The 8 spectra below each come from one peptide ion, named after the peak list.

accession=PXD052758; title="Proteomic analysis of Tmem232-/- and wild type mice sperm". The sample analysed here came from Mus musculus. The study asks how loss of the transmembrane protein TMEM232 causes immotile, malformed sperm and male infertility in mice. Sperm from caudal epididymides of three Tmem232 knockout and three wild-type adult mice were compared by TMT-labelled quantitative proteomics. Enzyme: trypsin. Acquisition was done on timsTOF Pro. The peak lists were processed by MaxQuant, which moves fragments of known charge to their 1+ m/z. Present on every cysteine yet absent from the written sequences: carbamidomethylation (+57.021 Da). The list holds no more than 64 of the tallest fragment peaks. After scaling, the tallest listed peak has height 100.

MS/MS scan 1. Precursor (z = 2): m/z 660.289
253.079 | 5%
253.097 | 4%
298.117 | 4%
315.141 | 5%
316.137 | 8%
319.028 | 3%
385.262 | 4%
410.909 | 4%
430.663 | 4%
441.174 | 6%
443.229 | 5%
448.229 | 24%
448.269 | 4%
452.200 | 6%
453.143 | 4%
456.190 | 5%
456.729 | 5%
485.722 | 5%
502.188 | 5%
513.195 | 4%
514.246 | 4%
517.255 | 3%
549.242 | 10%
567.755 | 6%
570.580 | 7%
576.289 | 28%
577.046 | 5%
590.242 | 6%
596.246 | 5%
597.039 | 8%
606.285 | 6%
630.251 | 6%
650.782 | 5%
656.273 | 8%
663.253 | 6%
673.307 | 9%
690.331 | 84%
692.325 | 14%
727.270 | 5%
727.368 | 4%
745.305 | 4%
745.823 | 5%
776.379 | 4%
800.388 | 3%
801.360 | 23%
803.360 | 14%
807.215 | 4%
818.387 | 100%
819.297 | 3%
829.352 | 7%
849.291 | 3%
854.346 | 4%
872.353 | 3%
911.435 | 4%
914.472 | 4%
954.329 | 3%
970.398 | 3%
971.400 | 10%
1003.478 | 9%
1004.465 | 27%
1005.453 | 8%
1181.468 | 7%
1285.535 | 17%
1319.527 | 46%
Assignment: EGEWQNQCIR (high)
From protein: Dynein regulatory complex subunit 2 (Ccdc65, Q8VHI7) | Position in protein: 288-297 | Order not shown by the fragments: E1-E3, C8-R10
Peak labels:
253.079 | 5% [unknown]
253.097 | 4% [unknown]
298.117 | 4% [unknown]
315.141 | 5% [int. WQ]
316.137 | 8% [unknown]
319.028 | 3% [unknown]
385.262 | 4% [unknown]
410.909 | 4% [unknown]
430.663 | 4% [unknown]
441.174 | 6% [unknown]
443.229 | 5% [unknown]
448.229 | 24% [y_3]
448.269 | 4% [unknown]
452.200 | 6% [unknown]
453.143 | 4% [unknown]
456.190 | 5% [unknown]
456.729 | 5% [unknown]
485.722 | 5% [unknown]
502.188 | 5% [b_4]
513.195 | 4% [unknown]
514.246 | 4% [unknown]
517.255 | 3% [unknown]
549.242 | 10% [unknown]
567.755 | 6% [unknown]
570.580 | 7% [unknown]
576.289 | 28% [y_4]
577.046 | 5% [unknown]
590.242 | 6% [unknown]
596.246 | 5% [unknown]
597.039 | 8% [unknown]
606.285 | 6% [unknown]
630.251 | 6% [b_5]
650.782 | 5% [unknown]
656.273 | 8% [unknown]
663.253 | 6% [unknown]
673.307 | 9% [y_5-NH3]
690.331 | 84% [y_5]
692.325 | 14% [unknown]
727.270 | 5% [b_6-NH3]
727.368 | 4% [unknown]
745.305 | 4% [unknown]
745.823 | 5% [unknown]
776.379 | 4% [unknown]
800.388 | 3% [unknown]
801.360 | 23% [y_6-NH3]
803.360 | 14% [unknown]
807.215 | 4% [unknown]
818.387 | 100% [y_6]
819.297 | 3% [unknown]
829.352 | 7% [unknown]
849.291 | 3% [unknown]
854.346 | 4% [b_7-H2O]
872.353 | 3% [b_7]
911.435 | 4% [unknown]
914.472 | 4% [unknown]
954.329 | 3% [unknown]
970.398 | 3% [unknown]
971.400 | 10% [unknown]
1003.478 | 9% [unknown]
1004.465 | 27% [y_7]
1005.453 | 8% [unknown]
1181.468 | 7% [unknown]
1285.535 | 17% [unknown]
1319.527 | 46% [unknown]

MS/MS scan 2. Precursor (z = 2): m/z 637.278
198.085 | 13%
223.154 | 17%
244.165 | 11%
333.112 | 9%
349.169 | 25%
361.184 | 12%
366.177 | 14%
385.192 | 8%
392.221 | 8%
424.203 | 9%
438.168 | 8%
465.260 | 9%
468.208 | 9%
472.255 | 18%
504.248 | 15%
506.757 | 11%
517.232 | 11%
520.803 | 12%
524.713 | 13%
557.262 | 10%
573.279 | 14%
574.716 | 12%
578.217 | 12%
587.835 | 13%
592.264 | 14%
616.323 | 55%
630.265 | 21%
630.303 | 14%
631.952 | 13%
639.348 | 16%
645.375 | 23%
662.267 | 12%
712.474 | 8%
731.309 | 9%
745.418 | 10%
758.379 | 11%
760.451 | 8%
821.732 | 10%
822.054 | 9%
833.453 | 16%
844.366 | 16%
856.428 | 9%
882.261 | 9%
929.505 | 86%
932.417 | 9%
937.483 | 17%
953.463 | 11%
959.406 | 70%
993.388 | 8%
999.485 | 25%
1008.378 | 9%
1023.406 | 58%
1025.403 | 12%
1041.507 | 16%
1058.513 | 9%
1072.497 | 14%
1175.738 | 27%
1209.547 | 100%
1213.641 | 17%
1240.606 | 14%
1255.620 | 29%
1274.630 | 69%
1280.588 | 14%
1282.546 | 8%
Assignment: HIDM(ox)VEGDEGR (fairly high)
From protein: Hexokinase-2 (Hk2, O08528) | Position in protein: 244-254 | Order not shown by the fragments: H1-I2, M4-V5, E6-D8, E9-R11
Peak labels:
198.085 | 13% [unknown]
223.154 | 17% [a_2]
244.165 | 11% [unknown]
333.112 | 9% [unknown]
349.169 | 25% [unknown]
361.184 | 12% [y_3]
366.177 | 14% [b_3]
385.192 | 8% [unknown]
392.221 | 8% [unknown]
424.203 | 9% [unknown]
438.168 | 8% [unknown]
465.260 | 9% [unknown]
468.208 | 9% [unknown]
472.255 | 18% [unknown]
504.248 | 15% [unknown]
506.757 | 11% [unknown]
517.232 | 11% [unknown]
520.803 | 12% [unknown]
524.713 | 13% [unknown]
557.262 | 10% [unknown]
573.279 | 14% [unknown]
574.716 | 12% [unknown]
578.217 | 12% [unknown]
587.835 | 13% [unknown]
592.264 | 14% [unknown]
616.323 | 55% [unknown]
630.265 | 21% [unknown]
630.303 | 14% [unknown]
631.952 | 13% [unknown]
639.348 | 16% [unknown]
645.375 | 23% [unknown]
662.267 | 12% [y_6]
712.474 | 8% [unknown]
731.309 | 9% [unknown]
745.418 | 10% [unknown]
758.379 | 11% [unknown]
760.451 | 8% [unknown]
821.732 | 10% [unknown]
822.054 | 9% [unknown]
833.453 | 16% [unknown]
844.366 | 16% [unknown]
856.428 | 9% [unknown]
882.261 | 9% [unknown]
929.505 | 86% [unknown]
932.417 | 9% [unknown]
937.483 | 17% [unknown]
953.463 | 11% [unknown]
959.406 | 70% [y_9-CH4SO]
993.388 | 8% [unknown]
999.485 | 25% [unknown]
1008.378 | 9% [unknown]
1023.406 | 58% [y_9]
1025.403 | 12% [unknown]
1041.507 | 16% [unknown]
1058.513 | 9% [unknown]
1072.497 | 14% [y_10-CH4SO]
1175.738 | 27% [unknown]
1209.547 | 100% [unknown]
1213.641 | 17% [unknown]
1240.606 | 14% [unknown]
1255.620 | 29% [unknown]
1274.630 | 69% [unknown]
1280.588 | 14% [unknown]
1282.546 | 8% [unknown]

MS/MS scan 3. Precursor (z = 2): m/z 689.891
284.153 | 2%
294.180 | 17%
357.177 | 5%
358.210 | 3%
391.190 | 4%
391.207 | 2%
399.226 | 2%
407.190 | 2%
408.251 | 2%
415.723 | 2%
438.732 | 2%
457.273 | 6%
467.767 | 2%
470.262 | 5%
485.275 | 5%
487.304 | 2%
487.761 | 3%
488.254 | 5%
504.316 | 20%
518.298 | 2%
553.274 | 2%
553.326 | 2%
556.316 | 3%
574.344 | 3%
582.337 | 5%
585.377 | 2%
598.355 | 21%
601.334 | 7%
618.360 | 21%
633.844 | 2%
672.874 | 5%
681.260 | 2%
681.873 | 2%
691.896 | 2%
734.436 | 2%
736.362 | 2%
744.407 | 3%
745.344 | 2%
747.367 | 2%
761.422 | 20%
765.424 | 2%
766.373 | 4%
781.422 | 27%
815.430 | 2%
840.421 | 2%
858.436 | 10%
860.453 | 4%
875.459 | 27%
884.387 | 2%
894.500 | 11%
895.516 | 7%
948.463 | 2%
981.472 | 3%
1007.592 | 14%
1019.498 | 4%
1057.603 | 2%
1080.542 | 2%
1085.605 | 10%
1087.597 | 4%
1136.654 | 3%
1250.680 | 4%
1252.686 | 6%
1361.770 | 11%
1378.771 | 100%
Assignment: KDQLLYNPLFK (high)
From protein: Polypeptide N-acetylgalactosaminyltransferase 3 (Galnt3, P70419) | Position in protein: 593-603 | Order not shown by the fragments: D2-Q3, P8-L9, F10-K11
Peak labels:
284.153 | 2% [unknown]
294.180 | 17% [y_2]
357.177 | 5% [int. DQL]
358.210 | 3% [int. PLF]
391.190 | 4% [unknown]
391.207 | 2% [unknown]
399.226 | 2% [unknown]
407.190 | 2% [unknown]
408.251 | 2% [unknown]
415.723 | 2% [unknown]
438.732 | 2% [unknown]
457.273 | 6% [a_4]
467.767 | 2% [unknown]
470.262 | 5% [int. DQLL]
485.275 | 5% [b_4]
487.304 | 2% [unknown]
487.761 | 3% [unknown]
488.254 | 5% [unknown]
504.316 | 20% [y_4]
518.298 | 2% [int. QLLY]
553.274 | 2% [unknown]
553.326 | 2% [unknown]
556.316 | 3% [unknown]
574.344 | 3% [unknown]
582.337 | 5% [unknown]
585.377 | 2% [unknown]
598.355 | 21% [b_5]
601.334 | 7% [y_5-NH3]
618.360 | 21% [y_5]
633.844 | 2% [unknown]
672.874 | 5% [unknown]
681.260 | 2% [unknown]
681.873 | 2% [unknown]
691.896 | 2% [unknown]
734.436 | 2% [unknown]
736.362 | 2% [unknown]
744.407 | 3% [b_6-NH3]
745.344 | 2% [unknown]
747.367 | 2% [unknown]
761.422 | 20% [b_6]
765.424 | 2% [unknown]
766.373 | 4% [unknown]
781.422 | 27% [y_6]
815.430 | 2% [unknown]
840.421 | 2% [unknown]
858.436 | 10% [b_7-NH3]
860.453 | 4% [unknown]
875.459 | 27% [b_7]
884.387 | 2% [unknown]
894.500 | 11% [y_7]
895.516 | 7% [unknown]
948.463 | 2% [unknown]
981.472 | 3% [unknown]
1007.592 | 14% [y_8]
1019.498 | 4% [unknown]
1057.603 | 2% [a_9]
1080.542 | 2% [unknown]
1085.605 | 10% [b_9]
1087.597 | 4% [unknown]
1136.654 | 3% [unknown]
1250.680 | 4% [y_10]
1252.686 | 6% [unknown]
1361.770 | 11% [unknown]
1378.771 | 100% [p]

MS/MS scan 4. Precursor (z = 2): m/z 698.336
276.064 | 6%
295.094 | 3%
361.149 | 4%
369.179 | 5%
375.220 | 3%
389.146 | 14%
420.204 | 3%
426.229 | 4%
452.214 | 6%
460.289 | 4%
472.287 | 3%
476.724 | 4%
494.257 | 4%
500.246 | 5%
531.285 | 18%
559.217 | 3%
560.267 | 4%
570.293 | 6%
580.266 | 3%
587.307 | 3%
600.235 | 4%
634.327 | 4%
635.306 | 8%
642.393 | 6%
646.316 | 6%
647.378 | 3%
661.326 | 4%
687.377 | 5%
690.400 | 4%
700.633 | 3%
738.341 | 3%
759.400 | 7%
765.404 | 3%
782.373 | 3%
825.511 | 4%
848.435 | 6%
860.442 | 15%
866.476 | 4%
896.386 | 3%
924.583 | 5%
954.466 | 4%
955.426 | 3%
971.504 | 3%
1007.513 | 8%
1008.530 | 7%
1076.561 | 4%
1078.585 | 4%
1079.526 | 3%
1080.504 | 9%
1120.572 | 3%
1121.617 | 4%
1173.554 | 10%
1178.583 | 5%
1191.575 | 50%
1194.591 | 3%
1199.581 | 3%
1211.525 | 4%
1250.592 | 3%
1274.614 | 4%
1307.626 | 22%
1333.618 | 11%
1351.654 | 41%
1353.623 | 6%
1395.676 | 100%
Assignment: DCIFTIDPSTAR (fairly high)
From protein: DIS3-like exonuclease 2 (Dis3l2, Q8CI75) | Position in protein: 375-386 | Order not shown by the fragments: D1-C2, P8-R12
Peak labels:
276.064 | 6% [b_2]
295.094 | 3% [unknown]
361.149 | 4% [a_3]
369.179 | 5% [unknown]
375.220 | 3% [unknown]
389.146 | 14% [b_3]
420.204 | 3% [unknown]
426.229 | 4% [unknown]
452.214 | 6% [unknown]
460.289 | 4% [unknown]
472.287 | 3% [unknown]
476.724 | 4% [unknown]
494.257 | 4% [unknown]
500.246 | 5% [unknown]
531.285 | 18% [y_5]
559.217 | 3% [unknown]
560.267 | 4% [unknown]
570.293 | 6% [unknown]
580.266 | 3% [unknown]
587.307 | 3% [unknown]
600.235 | 4% [unknown]
634.327 | 4% [unknown]
635.306 | 8% [unknown]
642.393 | 6% [unknown]
646.316 | 6% [y_6]
647.378 | 3% [unknown]
661.326 | 4% [unknown]
687.377 | 5% [unknown]
690.400 | 4% [unknown]
700.633 | 3% [unknown]
738.341 | 3% [unknown]
759.400 | 7% [y_7]
765.404 | 3% [unknown]
782.373 | 3% [unknown]
825.511 | 4% [unknown]
848.435 | 6% [unknown]
860.442 | 15% [y_8]
866.476 | 4% [unknown]
896.386 | 3% [unknown]
924.583 | 5% [unknown]
954.466 | 4% [unknown]
955.426 | 3% [unknown]
971.504 | 3% [unknown]
1007.513 | 8% [y_9]
1008.530 | 7% [unknown]
1076.561 | 4% [unknown]
1078.585 | 4% [unknown]
1079.526 | 3% [unknown]
1080.504 | 9% [unknown]
1120.572 | 3% [unknown]
1121.617 | 4% [unknown]
1173.554 | 10% [unknown]
1178.583 | 5% [unknown]
1191.575 | 50% [unknown]
1194.591 | 3% [unknown]
1199.581 | 3% [unknown]
1211.525 | 4% [unknown]
1250.592 | 3% [unknown]
1274.614 | 4% [unknown]
1307.626 | 22% [unknown]
1333.618 | 11% [unknown]
1351.654 | 41% [unknown]
1353.623 | 6% [unknown]
1395.676 | 100% [unknown]

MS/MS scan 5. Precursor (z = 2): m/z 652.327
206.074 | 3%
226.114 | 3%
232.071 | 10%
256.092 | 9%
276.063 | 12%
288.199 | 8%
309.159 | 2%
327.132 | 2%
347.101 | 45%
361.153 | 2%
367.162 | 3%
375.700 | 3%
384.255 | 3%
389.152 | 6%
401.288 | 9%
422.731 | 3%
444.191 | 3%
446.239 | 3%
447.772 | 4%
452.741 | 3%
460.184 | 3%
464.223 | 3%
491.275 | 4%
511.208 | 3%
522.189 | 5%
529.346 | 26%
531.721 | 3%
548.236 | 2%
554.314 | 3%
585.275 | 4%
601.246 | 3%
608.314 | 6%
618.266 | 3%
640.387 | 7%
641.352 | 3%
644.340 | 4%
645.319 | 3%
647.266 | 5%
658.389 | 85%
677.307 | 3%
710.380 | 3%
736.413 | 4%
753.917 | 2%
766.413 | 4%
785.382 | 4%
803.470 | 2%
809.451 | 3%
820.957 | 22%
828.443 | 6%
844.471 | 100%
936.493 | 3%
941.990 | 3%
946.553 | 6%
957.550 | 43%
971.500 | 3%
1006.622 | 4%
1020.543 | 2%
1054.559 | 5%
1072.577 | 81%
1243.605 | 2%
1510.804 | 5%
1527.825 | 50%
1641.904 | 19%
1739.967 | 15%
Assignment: ACDLWEQILR (high)
From protein: Tetratricopeptide repeat protein 38 (Ttc38, A3KMP2) | Position in protein: 123-132 | Order not shown by the fragments: A1-C2, L9-R10
Peak labels:
206.074 | 3% [unknown]
226.114 | 3% [unknown]
232.071 | 10% [b_2]
256.092 | 9% [unknown]
276.063 | 12% [int. CD]
288.199 | 8% [y_2]
309.159 | 2% [unknown]
327.132 | 2% [unknown]
347.101 | 45% [b_3]
361.153 | 2% [unknown]
367.162 | 3% [unknown]
375.700 | 3% [unknown]
384.255 | 3% [y_3-NH3]
389.152 | 6% [unknown]
401.288 | 9% [y_3]
422.731 | 3% [y_6++]
444.191 | 3% [unknown]
446.239 | 3% [unknown]
447.772 | 4% [unknown]
452.741 | 3% [unknown]
460.184 | 3% [b_4]
464.223 | 3% [unknown]
491.275 | 4% [unknown]
511.208 | 3% [unknown]
522.189 | 5% [unknown]
529.346 | 26% [y_4]
531.721 | 3% [unknown]
548.236 | 2% [unknown]
554.314 | 3% [unknown]
585.275 | 4% [unknown]
601.246 | 3% [unknown]
608.314 | 6% [unknown]
618.266 | 3% [unknown]
640.387 | 7% [y_5-H2O]
641.352 | 3% [y_5-NH3]
644.340 | 4% [unknown]
645.319 | 3% [unknown]
647.266 | 5% [unknown]
658.389 | 85% [y_5]
677.307 | 3% [unknown]
710.380 | 3% [unknown]
736.413 | 4% [unknown]
753.917 | 2% [unknown]
766.413 | 4% [unknown]
785.382 | 4% [unknown]
803.470 | 2% [unknown]
809.451 | 3% [unknown]
820.957 | 22% [unknown]
828.443 | 6% [unknown]
844.471 | 100% [y_6]
936.493 | 3% [unknown]
941.990 | 3% [unknown]
946.553 | 6% [unknown]
957.550 | 43% [y_7]
971.500 | 3% [unknown]
1006.622 | 4% [unknown]
1020.543 | 2% [unknown]
1054.559 | 5% [y_8-H2O]
1072.577 | 81% [y_8]
1243.605 | 2% [unknown]
1510.804 | 5% [unknown]
1527.825 | 50% [unknown]
1641.904 | 19% [unknown]
1739.967 | 15% [unknown]

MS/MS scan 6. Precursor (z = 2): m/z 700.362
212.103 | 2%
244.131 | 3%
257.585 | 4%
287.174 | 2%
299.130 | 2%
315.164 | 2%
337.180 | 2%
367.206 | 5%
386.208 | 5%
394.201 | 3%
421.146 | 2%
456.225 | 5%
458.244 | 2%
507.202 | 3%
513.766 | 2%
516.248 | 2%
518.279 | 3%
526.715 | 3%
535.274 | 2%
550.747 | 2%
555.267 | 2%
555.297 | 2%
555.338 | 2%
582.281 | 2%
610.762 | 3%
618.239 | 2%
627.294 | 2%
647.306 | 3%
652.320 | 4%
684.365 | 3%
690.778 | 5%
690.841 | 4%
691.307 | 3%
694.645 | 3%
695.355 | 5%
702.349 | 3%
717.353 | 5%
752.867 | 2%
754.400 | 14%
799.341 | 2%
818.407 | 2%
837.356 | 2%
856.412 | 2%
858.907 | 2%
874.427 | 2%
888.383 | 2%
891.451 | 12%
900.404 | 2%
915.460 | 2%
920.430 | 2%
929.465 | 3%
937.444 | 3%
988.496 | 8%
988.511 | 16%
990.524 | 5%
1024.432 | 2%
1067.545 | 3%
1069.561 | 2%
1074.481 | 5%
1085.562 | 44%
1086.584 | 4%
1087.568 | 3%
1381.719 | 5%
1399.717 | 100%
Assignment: GGSLPPHAQVHGSR (fairly high)
From protein: Basement membrane-specific heparan sulfate proteoglycan core protein (Hspg2, E9PZ16) | Position in protein: 2087-2100 | Order not shown by the fragments: G1-L4, A8-Q9, H11-R14
Peak labels:
212.103 | 2% [unknown]
244.131 | 3% [unknown]
257.585 | 4% [unknown]
287.174 | 2% [unknown]
299.130 | 2% [unknown]
315.164 | 2% [b_4]
337.180 | 2% [unknown]
367.206 | 5% [unknown]
386.208 | 5% [unknown]
394.201 | 3% [b_5-H2O]
421.146 | 2% [unknown]
456.225 | 5% [y_4]
458.244 | 2% [unknown]
507.202 | 3% [unknown]
513.766 | 2% [unknown]
516.248 | 2% [unknown]
518.279 | 3% [unknown]
526.715 | 3% [unknown]
535.274 | 2% [unknown]
550.747 | 2% [unknown]
555.267 | 2% [unknown]
555.297 | 2% [y_5]
555.338 | 2% [unknown]
582.281 | 2% [unknown]
610.762 | 3% [unknown]
618.239 | 2% [unknown]
627.294 | 2% [unknown]
647.306 | 3% [unknown]
652.320 | 4% [unknown]
684.365 | 3% [unknown]
690.778 | 5% [unknown]
690.841 | 4% [unknown]
691.307 | 3% [unknown]
694.645 | 3% [unknown]
695.355 | 5% [unknown]
702.349 | 3% [unknown]
717.353 | 5% [unknown]
752.867 | 2% [unknown]
754.400 | 14% [y_7]
799.341 | 2% [unknown]
818.407 | 2% [unknown]
837.356 | 2% [unknown]
856.412 | 2% [unknown]
858.907 | 2% [unknown]
874.427 | 2% [y_8-NH3]
888.383 | 2% [unknown]
891.451 | 12% [y_8]
900.404 | 2% [unknown]
915.460 | 2% [unknown]
920.430 | 2% [unknown]
929.465 | 3% [unknown]
937.444 | 3% [unknown]
988.496 | 8% [unknown]
988.511 | 16% [y_9]
990.524 | 5% [unknown]
1024.432 | 2% [unknown]
1067.545 | 3% [y_10-H2O]
1069.561 | 2% [unknown]
1074.481 | 5% [unknown]
1085.562 | 44% [y_10]
1086.584 | 4% [unknown]
1087.568 | 3% [unknown]
1381.719 | 5% [unknown]
1399.717 | 100% [p]

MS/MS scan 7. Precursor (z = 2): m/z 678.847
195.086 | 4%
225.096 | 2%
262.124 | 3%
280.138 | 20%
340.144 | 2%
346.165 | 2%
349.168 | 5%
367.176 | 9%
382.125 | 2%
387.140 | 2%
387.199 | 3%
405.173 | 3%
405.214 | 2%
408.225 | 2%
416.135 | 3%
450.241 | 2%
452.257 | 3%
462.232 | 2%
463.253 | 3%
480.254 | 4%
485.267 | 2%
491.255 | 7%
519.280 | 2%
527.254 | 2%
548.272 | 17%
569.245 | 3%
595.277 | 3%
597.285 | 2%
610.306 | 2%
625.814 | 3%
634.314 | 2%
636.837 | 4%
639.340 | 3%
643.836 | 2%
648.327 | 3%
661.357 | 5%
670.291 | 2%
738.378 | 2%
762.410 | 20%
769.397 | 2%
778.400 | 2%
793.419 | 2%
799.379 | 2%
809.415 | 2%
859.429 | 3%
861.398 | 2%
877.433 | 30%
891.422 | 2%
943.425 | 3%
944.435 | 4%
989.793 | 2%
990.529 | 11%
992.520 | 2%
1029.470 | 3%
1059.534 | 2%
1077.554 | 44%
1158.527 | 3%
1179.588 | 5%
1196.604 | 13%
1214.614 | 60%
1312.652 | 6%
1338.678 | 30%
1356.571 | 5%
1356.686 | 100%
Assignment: AAHSIDTLGSASAR (high)
From protein: Acyl-CoA dehydrogenase family member 11 (Acad11, Q80XL6) | Position in protein: 690-703 | Order not shown by the fragments: S10-R14
Peak labels:
195.086 | 4% [unknown]
225.096 | 2% [int. HS]
262.124 | 3% [unknown]
280.138 | 20% [b_3]
340.144 | 2% [unknown]
346.165 | 2% [unknown]
349.168 | 5% [b_4-H2O]
367.176 | 9% [b_4]
382.125 | 2% [unknown]
387.140 | 2% [unknown]
387.199 | 3% [y_4-NH3]
405.173 | 3% [unknown]
405.214 | 2% [b_8++]
408.225 | 2% [unknown]
416.135 | 3% [unknown]
450.241 | 2% [unknown]
452.257 | 3% [a_5]
462.232 | 2% [unknown]
463.253 | 3% [unknown]
480.254 | 4% [b_5]
485.267 | 2% [unknown]
491.255 | 7% [y_5]
519.280 | 2% [unknown]
527.254 | 2% [unknown]
548.272 | 17% [y_6]
569.245 | 3% [unknown]
595.277 | 3% [b_6]
597.285 | 2% [unknown]
610.306 | 2% [unknown]
625.814 | 3% [unknown]
634.314 | 2% [y_13-H2O++]
636.837 | 4% [unknown]
639.340 | 3% [unknown]
643.836 | 2% [unknown]
648.327 | 3% [unknown]
661.357 | 5% [y_7]
670.291 | 2% [unknown]
738.378 | 2% [unknown]
762.410 | 20% [y_8]
769.397 | 2% [unknown]
778.400 | 2% [unknown]
793.419 | 2% [unknown]
799.379 | 2% [unknown]
809.415 | 2% [b_8]
859.429 | 3% [y_9-H2O]
861.398 | 2% [unknown]
877.433 | 30% [y_9]
891.422 | 2% [unknown]
943.425 | 3% [unknown]
944.435 | 4% [unknown]
989.793 | 2% [unknown]
990.529 | 11% [y_10]
992.520 | 2% [unknown]
1029.470 | 3% [unknown]
1059.534 | 2% [y_11-H2O]
1077.554 | 44% [y_11]
1158.527 | 3% [unknown]
1179.588 | 5% [unknown]
1196.604 | 13% [y_12-H2O]
1214.614 | 60% [y_12]
1312.652 | 6% [unknown]
1338.678 | 30% [unknown]
1356.571 | 5% [unknown]
1356.686 | 100% [p]

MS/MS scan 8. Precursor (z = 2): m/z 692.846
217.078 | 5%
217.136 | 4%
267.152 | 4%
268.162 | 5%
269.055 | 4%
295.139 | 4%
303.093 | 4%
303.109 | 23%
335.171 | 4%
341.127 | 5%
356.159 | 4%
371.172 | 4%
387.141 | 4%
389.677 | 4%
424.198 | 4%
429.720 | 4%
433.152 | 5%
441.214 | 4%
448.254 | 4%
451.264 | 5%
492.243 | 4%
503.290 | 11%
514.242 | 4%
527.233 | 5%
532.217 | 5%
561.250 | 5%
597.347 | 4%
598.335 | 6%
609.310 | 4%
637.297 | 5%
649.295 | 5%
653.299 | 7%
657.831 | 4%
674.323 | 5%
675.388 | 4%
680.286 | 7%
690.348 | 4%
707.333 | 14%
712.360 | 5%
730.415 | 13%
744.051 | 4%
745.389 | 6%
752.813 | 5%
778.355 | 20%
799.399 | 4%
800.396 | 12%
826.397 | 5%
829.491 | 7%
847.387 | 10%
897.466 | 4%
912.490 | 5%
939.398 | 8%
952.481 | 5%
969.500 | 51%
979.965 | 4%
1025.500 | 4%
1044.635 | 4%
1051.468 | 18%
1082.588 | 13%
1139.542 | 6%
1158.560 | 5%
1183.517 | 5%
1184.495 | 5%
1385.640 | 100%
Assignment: NGMIGLSDFFVGK (high)
From protein: Ropporin-1-like protein (Ropn1l, Q9EQ00) | Position in protein: 203-215 | Order not shown by the fragments: N1-M3, F9-K13
Peak labels:
217.078 | 5% [unknown]
217.136 | 4% [unknown]
267.152 | 4% [unknown]
268.162 | 5% [unknown]
269.055 | 4% [unknown]
295.139 | 4% [unknown]
303.093 | 4% [unknown]
303.109 | 23% [b_3]
335.171 | 4% [unknown]
341.127 | 5% [unknown]
356.159 | 4% [unknown]
371.172 | 4% [unknown]
387.141 | 4% [unknown]
389.677 | 4% [unknown]
424.198 | 4% [unknown]
429.720 | 4% [unknown]
433.152 | 5% [unknown]
441.214 | 4% [unknown]
448.254 | 4% [unknown]
451.264 | 5% [unknown]
492.243 | 4% [unknown]
503.290 | 11% [unknown]
514.242 | 4% [unknown]
527.233 | 5% [unknown]
532.217 | 5% [unknown]
561.250 | 5% [unknown]
597.347 | 4% [y_5]
598.335 | 6% [unknown]
609.310 | 4% [unknown]
637.297 | 5% [unknown]
649.295 | 5% [unknown]
653.299 | 7% [unknown]
657.831 | 4% [unknown]
674.323 | 5% [unknown]
675.388 | 4% [unknown]
680.286 | 7% [unknown]
690.348 | 4% [unknown]
707.333 | 14% [unknown]
712.360 | 5% [y_6]
730.415 | 13% [unknown]
744.051 | 4% [unknown]
745.389 | 6% [unknown]
752.813 | 5% [unknown]
778.355 | 20% [unknown]
799.399 | 4% [y_7]
800.396 | 12% [unknown]
826.397 | 5% [unknown]
829.491 | 7% [unknown]
847.387 | 10% [unknown]
897.466 | 4% [unknown]
912.490 | 5% [y_8]
939.398 | 8% [unknown]
952.481 | 5% [y_9-NH3]
969.500 | 51% [y_9]
979.965 | 4% [unknown]
1025.500 | 4% [unknown]
1044.635 | 4% [unknown]
1051.468 | 18% [unknown]
1082.588 | 13% [y_10]
1139.542 | 6% [unknown]
1158.560 | 5% [unknown]
1183.517 | 5% [unknown]
1184.495 | 5% [unknown]
1385.640 | 100% [unknown]